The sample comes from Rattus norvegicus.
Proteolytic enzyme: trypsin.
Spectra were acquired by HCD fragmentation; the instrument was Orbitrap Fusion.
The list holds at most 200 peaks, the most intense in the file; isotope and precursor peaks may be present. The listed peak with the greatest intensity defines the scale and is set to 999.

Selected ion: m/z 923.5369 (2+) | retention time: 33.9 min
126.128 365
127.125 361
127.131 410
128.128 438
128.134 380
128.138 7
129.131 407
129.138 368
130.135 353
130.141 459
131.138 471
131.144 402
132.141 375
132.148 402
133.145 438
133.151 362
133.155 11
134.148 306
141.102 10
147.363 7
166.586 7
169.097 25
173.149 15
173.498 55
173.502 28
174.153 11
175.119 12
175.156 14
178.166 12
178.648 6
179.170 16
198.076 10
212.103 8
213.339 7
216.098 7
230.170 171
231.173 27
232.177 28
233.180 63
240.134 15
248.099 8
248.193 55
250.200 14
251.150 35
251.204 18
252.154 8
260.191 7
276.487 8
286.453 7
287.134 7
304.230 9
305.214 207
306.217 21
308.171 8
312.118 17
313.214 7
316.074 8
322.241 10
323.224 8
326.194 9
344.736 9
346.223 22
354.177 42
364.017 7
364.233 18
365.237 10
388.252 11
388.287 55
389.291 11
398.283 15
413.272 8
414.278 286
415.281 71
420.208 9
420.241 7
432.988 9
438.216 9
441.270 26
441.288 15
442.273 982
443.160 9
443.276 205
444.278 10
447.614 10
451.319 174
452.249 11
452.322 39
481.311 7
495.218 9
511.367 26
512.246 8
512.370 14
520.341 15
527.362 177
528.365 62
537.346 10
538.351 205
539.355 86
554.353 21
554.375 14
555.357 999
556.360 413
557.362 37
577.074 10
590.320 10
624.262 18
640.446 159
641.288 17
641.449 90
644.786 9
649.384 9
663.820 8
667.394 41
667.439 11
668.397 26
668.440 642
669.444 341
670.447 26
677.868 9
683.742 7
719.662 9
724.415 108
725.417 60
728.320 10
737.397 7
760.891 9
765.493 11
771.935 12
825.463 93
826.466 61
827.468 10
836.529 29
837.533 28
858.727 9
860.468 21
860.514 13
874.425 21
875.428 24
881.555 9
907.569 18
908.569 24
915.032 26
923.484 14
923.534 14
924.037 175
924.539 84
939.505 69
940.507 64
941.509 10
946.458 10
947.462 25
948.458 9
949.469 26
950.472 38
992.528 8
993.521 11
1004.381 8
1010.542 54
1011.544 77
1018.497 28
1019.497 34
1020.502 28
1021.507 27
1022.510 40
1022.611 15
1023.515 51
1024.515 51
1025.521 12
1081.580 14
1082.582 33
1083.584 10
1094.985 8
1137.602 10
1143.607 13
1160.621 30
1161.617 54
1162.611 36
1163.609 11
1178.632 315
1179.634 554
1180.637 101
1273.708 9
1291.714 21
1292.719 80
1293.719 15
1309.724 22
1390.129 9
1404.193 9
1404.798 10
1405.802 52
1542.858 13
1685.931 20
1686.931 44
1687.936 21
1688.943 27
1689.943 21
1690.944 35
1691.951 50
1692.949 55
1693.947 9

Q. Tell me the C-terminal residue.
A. K (lysine).

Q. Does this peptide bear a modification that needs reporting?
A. Yes. What should be reported: a TMTpro tag on the N-terminus and a TMTpro tag on K12.

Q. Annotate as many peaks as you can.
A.
- 451.319: y1
- 538.351: y2
- 667.394: y3
- 724.415: y4
- 825.463: y5
- 939.505: y6
- 1010.542: y7
- 1081.580: y8
- 1178.632: y9
- 1291.714: y10
- 1404.798: y11
- 442.273: b1
- 555.357: b2
- 668.440: b3
- 765.493: b4
- 836.529: b5
- 907.569: b6
- 520.341: y2-18
- 649.384: y3-18
- 992.528: y7-18
- 993.521: y7-17
- 1160.621: y9-18
- 1273.708: y10-18
- 537.346: b2-18
- 414.278: a1
- 527.362: a2
- 640.446: a3
- 915.032: precursor-17^2
- 923.534: precursor^2
- 141.102: int. PA-28
- 169.097: int. PA
- 216.098: int. NT
- 240.134: int. PAA
- 287.134: int. ANT
- 354.177: int. PAAN
- 512.246: int. PAANTG
- 305.214: whole tag
- 126.128: reporter ion
- 127.125: reporter ion
- 127.131: reporter ion
- 128.128: reporter ion
- 128.134: reporter ion
- 128.138: reporter ion
- 129.131: reporter ion
- 129.138: reporter ion
- 130.135: reporter ion
- 130.141: reporter ion
- 131.138: reporter ion
- 131.144: reporter ion
- 132.141: reporter ion
- 132.148: reporter ion
- 133.145: reporter ion
- 133.151: reporter ion
- 133.155: reporter ion
- 134.148: reporter ion
- 306.217: whole tag+i
- 415.281: a1+i
- 443.276: b1+i
- 444.278: b1+2i
- 452.322: y1+i
- 528.365: a2+i
- 539.355: y2+i
- 556.360: b2+i
- 557.362: b2+2i
- 641.449: a3+i
- 668.397: y3+i
- 669.444: b3+i
- 670.447: b3+2i
- 725.417: y4+i
- 826.466: y5+i
- 827.468: y5+2i
- 837.533: b5+i
- 940.507: y6+i
- 941.509: y6+2i

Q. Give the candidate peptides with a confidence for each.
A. (+304.21)-HLIPAANTGESK(+304.21)
Match probability: 99%

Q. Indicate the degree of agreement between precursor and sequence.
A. Calculated m/z 923.5375 implies an error of -0.7 ppm.

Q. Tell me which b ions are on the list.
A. b1, b2, b3, b4, b5 and b6.

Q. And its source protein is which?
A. 14-3-3 protein epsilon (Ywhae, P62260), residues 107 to 118.